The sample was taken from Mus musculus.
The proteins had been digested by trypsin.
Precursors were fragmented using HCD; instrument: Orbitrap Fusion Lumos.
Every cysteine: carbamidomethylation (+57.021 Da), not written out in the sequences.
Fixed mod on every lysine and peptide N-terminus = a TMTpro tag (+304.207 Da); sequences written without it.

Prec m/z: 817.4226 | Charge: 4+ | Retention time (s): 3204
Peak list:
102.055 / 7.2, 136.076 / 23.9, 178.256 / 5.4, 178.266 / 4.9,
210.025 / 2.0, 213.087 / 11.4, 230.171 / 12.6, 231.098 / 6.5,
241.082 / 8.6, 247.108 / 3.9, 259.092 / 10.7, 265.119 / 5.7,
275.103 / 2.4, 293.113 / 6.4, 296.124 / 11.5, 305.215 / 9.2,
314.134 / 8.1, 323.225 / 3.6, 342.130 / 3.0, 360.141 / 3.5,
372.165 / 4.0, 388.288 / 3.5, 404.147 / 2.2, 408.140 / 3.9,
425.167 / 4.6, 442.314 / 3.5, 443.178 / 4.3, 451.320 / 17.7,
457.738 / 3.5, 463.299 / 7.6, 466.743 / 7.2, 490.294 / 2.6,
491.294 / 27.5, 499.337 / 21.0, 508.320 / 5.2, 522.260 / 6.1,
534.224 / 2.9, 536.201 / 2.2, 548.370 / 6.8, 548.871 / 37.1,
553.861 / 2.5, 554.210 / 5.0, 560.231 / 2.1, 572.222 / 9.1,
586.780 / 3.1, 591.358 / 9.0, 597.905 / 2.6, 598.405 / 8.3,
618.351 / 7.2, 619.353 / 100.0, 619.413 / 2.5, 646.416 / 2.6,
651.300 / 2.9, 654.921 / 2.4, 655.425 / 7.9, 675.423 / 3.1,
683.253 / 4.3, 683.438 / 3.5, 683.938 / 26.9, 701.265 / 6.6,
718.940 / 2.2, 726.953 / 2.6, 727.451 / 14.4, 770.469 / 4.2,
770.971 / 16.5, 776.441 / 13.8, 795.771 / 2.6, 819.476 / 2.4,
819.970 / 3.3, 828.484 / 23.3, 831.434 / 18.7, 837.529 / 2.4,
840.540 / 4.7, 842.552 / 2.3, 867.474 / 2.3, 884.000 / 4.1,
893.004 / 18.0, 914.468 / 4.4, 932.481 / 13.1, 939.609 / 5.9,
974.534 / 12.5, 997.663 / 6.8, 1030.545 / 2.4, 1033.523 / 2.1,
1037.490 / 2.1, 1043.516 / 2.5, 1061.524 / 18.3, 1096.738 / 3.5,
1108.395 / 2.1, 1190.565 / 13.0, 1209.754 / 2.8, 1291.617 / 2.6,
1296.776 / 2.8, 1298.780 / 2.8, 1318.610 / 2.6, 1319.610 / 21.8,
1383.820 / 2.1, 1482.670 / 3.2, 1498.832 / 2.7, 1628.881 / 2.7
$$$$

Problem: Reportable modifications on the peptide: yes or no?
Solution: No, nothing to report.

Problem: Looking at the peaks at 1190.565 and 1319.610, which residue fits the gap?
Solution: The spacing of 129.045 matches glutamate (E), whose residue mass is 129.043.

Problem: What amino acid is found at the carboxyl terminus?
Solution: Lysine, written K.

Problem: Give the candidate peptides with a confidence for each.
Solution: WQPDTEEEYEDSSGNVVNKK [high, 99%]

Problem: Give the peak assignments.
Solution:
  451.32 y1
  442.31 y2(2+)
  997.66 y3
  499.34 y3(2+)
  1096.74 y4
  548.87 y4(2+)
  598.41 y5(2+)
  655.43 y6(2+)
  683.94 y7(2+)
  727.45 y8(2+)
  770.97 y9(2+)
  828.48 y10(2+)
  893.00 y11(2+)
  974.53 y12(2+)
  491.29 b1
  619.35 b2
  831.43 b4
  932.48 b5
  1061.52 b6
  1190.57 b7
  1319.61 b8
  1482.67 b9
  675.42 y7-NH3(2+)
  718.94 y8-NH3(2+)
  819.48 y10-H2O(2+)
  819.97 y10-NH3(2+)
  884.00 y11-H2O(2+)
  1030.55 y13-NH3(2+)
  914.47 b5-H2O
  1043.52 b6-H2O
  463.30 a1
  591.36 a2
  1033.52 a6
  1291.62 a8
  213.09 internal PD
  231.10 internal TE
  241.08 internal EE-H2O
  259.09 internal EE
  265.12 internal EY-CO
  275.10 internal EY-H2O
  293.11 internal EY
  296.12 internal PDT-H2O
  314.13 internal PDT
  342.13 internal TEE-H2O
  360.14 internal TEE
  408.14 internal YED
  443.18 internal PDTE
  572.22 internal PDTEE
  701.27 internal PDTEEE
  102.06 imm. E
  136.08 imm. Y
  305.22 intact tag

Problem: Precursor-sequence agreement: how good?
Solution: +1.6 ppm, based on a calculated m/z of 817.4213.

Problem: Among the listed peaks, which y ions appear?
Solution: y1, y2, y3, y4, y5, y6, y7, y8, y9, y10, y11 and y12.